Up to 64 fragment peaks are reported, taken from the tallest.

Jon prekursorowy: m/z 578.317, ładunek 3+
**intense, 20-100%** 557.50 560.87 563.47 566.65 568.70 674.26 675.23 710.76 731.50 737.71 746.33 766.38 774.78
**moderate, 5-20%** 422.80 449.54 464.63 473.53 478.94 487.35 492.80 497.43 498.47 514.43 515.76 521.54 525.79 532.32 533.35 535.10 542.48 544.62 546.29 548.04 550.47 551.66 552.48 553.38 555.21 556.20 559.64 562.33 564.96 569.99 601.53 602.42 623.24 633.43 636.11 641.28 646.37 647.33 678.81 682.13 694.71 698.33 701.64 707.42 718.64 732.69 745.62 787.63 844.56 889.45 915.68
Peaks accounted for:
m/z 731.50: y_5
m/z 844.56: y_6
m/z 422.80: y_6++
m/z 601.53: y_9++
m/z 675.23: y_10++
m/z 710.76: y_11++
m/z 774.78: y_12++
m/z 532.32: b_5
m/z 633.43: b_6
m/z 889.45: b_8
m/z 566.65: b_10++
m/z 557.50: b_10-H2O++
m/z 732.69: y_5 iso1
Potential peptides:
- GKQAFTQQIEELK(cam)R (60%)
- GKQAFTQQIEE(cam)LKR (10%)
Observed mass: 1731.929 Da

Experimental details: The sample was prepared from Mus musculus. Conditions of this sample: strain: C57BL/6J; material: soleus muscle; treatment: hindlimb unloading. For digestion, trypsin was used. The instrument in this experiment was LTQ Orbitrap Elite. Fragment masses are of low resolution, good to about 0.5 m/z.